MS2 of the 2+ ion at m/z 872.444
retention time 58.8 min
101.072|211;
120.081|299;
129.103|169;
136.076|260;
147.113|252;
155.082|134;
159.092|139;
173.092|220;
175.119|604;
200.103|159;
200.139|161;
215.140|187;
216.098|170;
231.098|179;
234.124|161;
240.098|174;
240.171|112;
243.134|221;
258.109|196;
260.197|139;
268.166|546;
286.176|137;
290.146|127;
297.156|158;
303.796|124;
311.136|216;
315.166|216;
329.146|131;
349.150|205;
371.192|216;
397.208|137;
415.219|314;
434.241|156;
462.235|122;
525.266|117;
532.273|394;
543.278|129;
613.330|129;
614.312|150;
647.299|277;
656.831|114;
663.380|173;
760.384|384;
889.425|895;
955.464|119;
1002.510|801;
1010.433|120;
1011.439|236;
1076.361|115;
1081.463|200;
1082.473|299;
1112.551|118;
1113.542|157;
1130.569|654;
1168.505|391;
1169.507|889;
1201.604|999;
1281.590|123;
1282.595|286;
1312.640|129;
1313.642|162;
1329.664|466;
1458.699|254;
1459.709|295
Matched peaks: 175.119 y1 +R, 290.146 y2 +D, 532.273 y4 +EL, 647.299 y5 +D, 760.384 y6 +L, 889.425 y7 +E, 1002.510 y8 +I, 1130.569 y9 +Q, 1201.604 y10 +A, 1329.664 y11 +Q, 1458.699 y12 +E, 173.092 b2 +AT, 286.176 b3 +I, 415.219 b4 +E, 543.278 b5 +Q, 614.312 b6 +A, 1112.551 y9-H2O, 1113.542 y9-NH3, 1312.640 y11-NH3, 155.082 b2-H2O, 268.166 b3-H2O, 397.208 b4-H2O, 525.266 b5-H2O, 200.103 internal-QA, 215.140 internal-TI, 240.098 internal-EQ-H2O, 243.134 internal-IE, 258.109 internal-EQ, 311.136 internal-EQA-H2O, 329.146 internal-EQA, 371.192 internal-IEQ, 101.072 immonium Q, 1313.642 y11-NH3 isotope, 1459.709 y12 isotope
Best candidate: ATIEQAQIELDELDR
Match confidence: high, 99%
Mods: none; Explained intensity: 62%; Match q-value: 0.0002; Observed mass: 1742.873 Da

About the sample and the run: Organism: Actinia fragacea. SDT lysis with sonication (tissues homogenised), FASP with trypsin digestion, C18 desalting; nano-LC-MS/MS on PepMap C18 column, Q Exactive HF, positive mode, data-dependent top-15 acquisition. Enzyme: trypsin. Spectra were acquired by HCD fragmentation; the instrument was Q Exactive HF.